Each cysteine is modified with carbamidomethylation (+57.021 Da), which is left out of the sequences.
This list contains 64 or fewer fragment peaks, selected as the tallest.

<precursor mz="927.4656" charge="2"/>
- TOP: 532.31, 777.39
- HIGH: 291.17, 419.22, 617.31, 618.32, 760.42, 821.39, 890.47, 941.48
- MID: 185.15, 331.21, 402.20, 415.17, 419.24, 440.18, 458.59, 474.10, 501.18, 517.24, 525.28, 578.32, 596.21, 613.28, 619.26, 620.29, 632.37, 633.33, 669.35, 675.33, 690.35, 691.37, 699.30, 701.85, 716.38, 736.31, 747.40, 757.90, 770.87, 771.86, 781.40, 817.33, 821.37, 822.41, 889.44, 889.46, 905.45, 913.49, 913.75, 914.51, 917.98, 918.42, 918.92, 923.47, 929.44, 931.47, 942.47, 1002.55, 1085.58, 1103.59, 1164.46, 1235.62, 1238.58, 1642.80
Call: IVYDEMTLEEVIQSGK, 0.99
PTMs: none | Elemental formula: C81H132N18O29S | Matched intensity: 24% | Bond coverage: 9 of 15 | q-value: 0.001 | Source protein: ATP-binding protein (NEF87_004730, A0ABY6HY34) | Location: 379-394 | Organism: Candidatus Lokiarchaeum | Residues whose order the peaks leave open: I1-V2, Y3-E5, E10-V11, S14-K16
Fragment ions:
291.17 y3
402.20 y4-NH3
419.22 y4
532.31 y5
620.29 b5
760.42 y7
821.39 y14^2+
889.46 y8
1002.55 y9
1085.58 y10-H2O
1103.59 y10

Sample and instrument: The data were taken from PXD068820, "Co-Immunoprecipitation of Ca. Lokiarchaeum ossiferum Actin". Sample source (organism): Candidatus Lokiarchaeum ossiferum. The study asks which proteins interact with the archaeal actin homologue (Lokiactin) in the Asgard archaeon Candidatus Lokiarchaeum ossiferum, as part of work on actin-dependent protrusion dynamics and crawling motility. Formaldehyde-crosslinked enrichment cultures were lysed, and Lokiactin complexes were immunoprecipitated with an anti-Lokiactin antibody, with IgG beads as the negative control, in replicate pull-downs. Experimental condition: material: formaldehyde-crosslinked cell lysate; treatment: anti-Lokiactin antibody pull-down; extract: immunoprecipitation, on-bead digest. Enzymatic digestion was performed using trypsin. Data acquired on timsTOF HT.